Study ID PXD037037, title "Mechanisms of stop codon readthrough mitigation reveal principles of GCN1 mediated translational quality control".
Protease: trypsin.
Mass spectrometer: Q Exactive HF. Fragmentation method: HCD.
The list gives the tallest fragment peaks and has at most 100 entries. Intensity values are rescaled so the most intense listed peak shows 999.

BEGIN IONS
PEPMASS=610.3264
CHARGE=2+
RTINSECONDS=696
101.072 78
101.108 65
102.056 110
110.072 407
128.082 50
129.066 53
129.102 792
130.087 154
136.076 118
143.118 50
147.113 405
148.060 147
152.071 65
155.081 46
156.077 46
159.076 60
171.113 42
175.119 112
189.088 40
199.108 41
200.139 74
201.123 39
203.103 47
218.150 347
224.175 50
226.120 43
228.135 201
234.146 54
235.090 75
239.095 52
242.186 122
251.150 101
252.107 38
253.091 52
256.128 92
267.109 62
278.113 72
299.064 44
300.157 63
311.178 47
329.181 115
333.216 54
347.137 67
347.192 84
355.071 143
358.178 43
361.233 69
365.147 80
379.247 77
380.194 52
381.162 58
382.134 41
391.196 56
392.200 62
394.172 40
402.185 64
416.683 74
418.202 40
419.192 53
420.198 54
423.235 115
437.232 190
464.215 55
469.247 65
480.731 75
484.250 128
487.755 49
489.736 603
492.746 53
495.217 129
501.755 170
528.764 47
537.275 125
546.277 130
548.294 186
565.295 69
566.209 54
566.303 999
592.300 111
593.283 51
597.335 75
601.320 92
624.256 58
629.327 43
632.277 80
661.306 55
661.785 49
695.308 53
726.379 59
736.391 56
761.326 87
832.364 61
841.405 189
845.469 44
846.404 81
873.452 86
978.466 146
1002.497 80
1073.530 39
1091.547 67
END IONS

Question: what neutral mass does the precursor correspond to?
1218.638 Da = 2 × (m/z − 1.00728).

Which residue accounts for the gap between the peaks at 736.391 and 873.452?
The match is histidine (H): gap 137.061, residue mass 137.059.

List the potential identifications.
* KLHDELHEAK - very high

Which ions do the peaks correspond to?
mz,ion
101.108,a1
102.056,E immonium
110.072,H immonium
129.102,y1-H2O
130.087,y1-NH3
147.113,y1
200.139,y2-H2O
201.123,y2-NH3
218.150,y2
224.175,b2-H2O
242.186,b2
251.150,int. LH
253.091,int. HD
267.109,int. HE
329.181,y3-H2O
347.192,y3
361.233,b3-H2O
379.247,b3
380.194,int. ELH
382.134,int. HDE
437.232,b7 2+
480.731,y8-H2O 2+
484.250,y4
489.736,y8 2+
492.746,b8-H2O 2+
495.217,int. LHDE
501.755,b8 2+
528.764,b9-NH3 2+
537.275,b9 2+
546.277,y9 2+
597.335,y5
601.320,p-H2O 2+
726.379,y6
736.391,b6
841.405,y7
873.452,b7
978.466,y8
1002.497,b8
1073.530,b9
1091.547,y9

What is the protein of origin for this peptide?
Paramyosin (unc-15, P10567, Caenorhabditis elegans), residues 431 to 440.

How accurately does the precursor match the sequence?
With a calculated m/z of 610.3251, the error comes to +2.1 ppm.

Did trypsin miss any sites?
Missed after K1; count 1.

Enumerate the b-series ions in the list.
b2, b3, b6, b7, b8 and b9.